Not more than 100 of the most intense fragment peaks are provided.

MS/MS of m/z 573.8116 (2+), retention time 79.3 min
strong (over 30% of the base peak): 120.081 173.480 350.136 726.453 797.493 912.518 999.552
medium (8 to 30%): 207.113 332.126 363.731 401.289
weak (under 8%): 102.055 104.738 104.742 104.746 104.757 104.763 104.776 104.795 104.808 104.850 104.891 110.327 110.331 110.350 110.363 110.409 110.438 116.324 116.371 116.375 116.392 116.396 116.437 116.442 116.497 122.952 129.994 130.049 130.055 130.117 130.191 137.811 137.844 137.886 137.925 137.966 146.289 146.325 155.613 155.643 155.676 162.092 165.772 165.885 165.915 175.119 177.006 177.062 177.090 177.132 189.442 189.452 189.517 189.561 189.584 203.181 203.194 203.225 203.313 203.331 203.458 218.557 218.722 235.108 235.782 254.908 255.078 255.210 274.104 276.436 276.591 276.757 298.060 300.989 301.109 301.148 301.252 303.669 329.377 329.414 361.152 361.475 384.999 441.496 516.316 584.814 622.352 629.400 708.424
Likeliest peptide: FSDAPLDLLR (confidence 0.99)
Chemical formula: C52H83N13O16; Monoisotopic mass: 1145.6081 Da; Intensity explained: 54%; Backbone bonds with an ion: 8 of 9; Protein match: D-isomer specific 2-hydroxyacid dehydrogenase family protein (DVU_0339, Q72F75); Observed mass: 1145.609 Da; Residues whose order the peaks leave open: none
Fragment ions:
175.119	y1
401.289	y3
516.316	y4
629.400	y5
726.453	y6
363.731	y6²⁺
797.493	y7
912.518	y8
999.552	y9
235.108	b2
350.136	b3
332.126	b3-H2O
207.113	a2
274.104	int. SDA
120.081	immonium F

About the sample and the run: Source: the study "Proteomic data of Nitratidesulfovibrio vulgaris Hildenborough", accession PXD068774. The sample was obtained from Nitratidesulfovibrio vulgaris str. Hildenborough. The study examines how the sulfonamide antibiotic sulfamethoxazole (SMX) affects the physiology and proteome of the sulfate-reducing bacterium Nitratidesulfovibrio vulgaris Hildenborough, which transforms SMX anaerobically. Triplicate cultures grown on hydrogen plus acetate with sulfate, with or without 100 µM SMX, and SMX cultures grown with lactate and sulfate were harvested in stationary phase for label-free shotgun proteomics. Sample details: strain: Hildenborough DSM 644; material: whole cell pellet; treatment: no sulfamethoxazole; dose: 0 µM; medium: hydrogen, acetate, sulfate; time: day 31, late stationary phase; extract: tryptic digest of crude extract. Proteins were subjected to digestion with trypsin. The spectra come from Orbitrap Fusion, and fragmentation was by HCD.